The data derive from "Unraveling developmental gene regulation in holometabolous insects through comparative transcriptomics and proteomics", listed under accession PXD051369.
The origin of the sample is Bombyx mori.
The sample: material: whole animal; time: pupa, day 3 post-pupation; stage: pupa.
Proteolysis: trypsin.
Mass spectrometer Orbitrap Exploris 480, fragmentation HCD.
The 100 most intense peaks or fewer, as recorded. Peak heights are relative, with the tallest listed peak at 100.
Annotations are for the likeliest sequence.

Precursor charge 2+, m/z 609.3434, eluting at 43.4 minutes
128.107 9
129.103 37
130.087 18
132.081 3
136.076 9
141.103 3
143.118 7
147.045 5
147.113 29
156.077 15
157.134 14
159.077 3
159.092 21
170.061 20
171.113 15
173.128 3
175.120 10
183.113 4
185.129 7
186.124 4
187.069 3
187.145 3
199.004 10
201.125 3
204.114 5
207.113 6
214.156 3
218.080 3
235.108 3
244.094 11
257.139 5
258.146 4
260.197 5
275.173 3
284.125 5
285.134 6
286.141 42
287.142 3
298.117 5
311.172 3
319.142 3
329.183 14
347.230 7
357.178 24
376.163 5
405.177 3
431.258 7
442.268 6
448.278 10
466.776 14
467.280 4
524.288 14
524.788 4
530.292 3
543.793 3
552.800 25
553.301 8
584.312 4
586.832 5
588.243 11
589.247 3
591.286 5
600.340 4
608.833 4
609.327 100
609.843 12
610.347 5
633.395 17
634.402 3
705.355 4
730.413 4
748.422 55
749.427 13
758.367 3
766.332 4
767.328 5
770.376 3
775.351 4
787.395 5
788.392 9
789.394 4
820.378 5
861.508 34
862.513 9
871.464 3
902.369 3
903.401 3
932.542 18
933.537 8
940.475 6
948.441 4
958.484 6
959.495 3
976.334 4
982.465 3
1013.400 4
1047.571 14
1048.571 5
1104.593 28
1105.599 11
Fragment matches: 147.113 is y(1)+ +K | 260.197 is y(2)+ +L | 347.230 is y(3)+ +S | 448.278 is y(4)+ +T | 633.395 is y(5)+ +K[+57.0215] | 748.422 is y(6)+ +D | 861.508 is y(7)+ +I | 431.258 is y(7)++ | 932.542 is y(8)+ +A | 466.776 is y(8)++ | 1047.571 is y(9)+ +D | 524.288 is y(9)++ | 1104.593 is y(10)+ +G | 552.800 is y(10)++ | 171.113 is b(2)+ +LG | 286.141 is b(3)+ +D | 357.178 is b(4)+ +A | 958.484 is b(9)+ | 129.103 is y(1)-H2O+ | 130.087 is y(1)-NH3+ | 730.413 is y(6)-H2O+ | 543.793 is y(10)-H2O++ | 940.475 is b(9)-H2O+ | 143.118 is a(2)+ | 258.146 is a(3)+ | 329.183 is a(4)+ | 600.340 is precursor-H2O++ | 157.134 is internal-AI-CO | 173.128 is internal-SL-CO | 183.113 is internal-SL-H2O | 185.129 is internal-AI | 201.125 is internal-SL | 244.094 is internal-GDA | 287.142 is b(3)+ iso1 | 467.280 is y(8)++ iso1 | 524.788 is y(9)++ iso1 | 553.301 is y(10)++ iso1 | 634.402 is y(5)+ iso1 | 749.427 is y(6)+ iso1 | 862.513 is y(7)+ iso1 | 933.537 is y(8)+ iso1 | 959.495 is b(9)+ iso1 | 1048.571 is y(9)+ iso1 | 1105.599 is y(10)+ iso1
What it could be: {"LGDAIDK[+57.0215]TSLK": 0.90}
Chemical formula: C52H92N14O19
Monoisotopic mass: 1216.6663 Da
Share of listed intensity explained: 59%
Bond coverage: 10 of 10
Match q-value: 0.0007
Protein's organism: Bombyx mori
Residues the ladder does not order: none